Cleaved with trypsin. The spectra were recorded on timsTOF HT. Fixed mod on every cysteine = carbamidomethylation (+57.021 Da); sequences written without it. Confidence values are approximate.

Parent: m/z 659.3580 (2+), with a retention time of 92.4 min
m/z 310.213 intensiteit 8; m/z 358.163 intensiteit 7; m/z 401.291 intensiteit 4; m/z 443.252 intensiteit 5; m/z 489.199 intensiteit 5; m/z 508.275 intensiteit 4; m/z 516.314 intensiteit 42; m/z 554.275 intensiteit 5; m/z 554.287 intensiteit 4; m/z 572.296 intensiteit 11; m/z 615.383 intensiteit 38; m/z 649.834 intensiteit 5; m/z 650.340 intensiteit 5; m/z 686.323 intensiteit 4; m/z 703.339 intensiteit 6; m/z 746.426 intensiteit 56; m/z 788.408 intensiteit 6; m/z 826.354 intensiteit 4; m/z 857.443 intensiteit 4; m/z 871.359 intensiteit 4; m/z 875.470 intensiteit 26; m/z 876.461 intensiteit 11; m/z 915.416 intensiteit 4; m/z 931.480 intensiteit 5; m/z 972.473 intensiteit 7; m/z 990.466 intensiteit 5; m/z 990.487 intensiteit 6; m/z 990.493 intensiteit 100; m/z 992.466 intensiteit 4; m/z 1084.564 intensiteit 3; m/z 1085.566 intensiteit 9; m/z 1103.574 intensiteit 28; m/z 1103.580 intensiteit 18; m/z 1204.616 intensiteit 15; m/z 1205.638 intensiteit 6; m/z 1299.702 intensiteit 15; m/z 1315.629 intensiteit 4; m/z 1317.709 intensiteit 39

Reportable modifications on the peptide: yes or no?
No reportable modification.

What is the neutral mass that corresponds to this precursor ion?
With 1.00728 as the proton mass, (m/z − 1.00728) × 2 = 1316.701 Da.

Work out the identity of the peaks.
401.291 = y3, 516.314 = y4, 615.383 = y5, 746.426 = y6, 875.470 = y7, 990.493 = y8, 1103.574 = y9, 1204.616 = y10, 443.252 = b4, 572.296 = b5, 703.339 = b6, 857.443 = y7-H2O, 972.473 = y8-H2O, 1085.566 = y9-H2O, 310.213 = b3-H2O, 554.287 = b5-H2O, 1317.709 = p, 358.163 = internal-IDE

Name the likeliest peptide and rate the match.
LTIDEMVDLIR (confident)

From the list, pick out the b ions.
b4, b5 and b6.

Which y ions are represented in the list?
y3, y4, y5, y6, y7, y8, y9 and y10.

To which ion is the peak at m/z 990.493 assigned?
That peak, m/z 990.493, is y8: the last 8 residues (DEMVDLIR), charge 1+.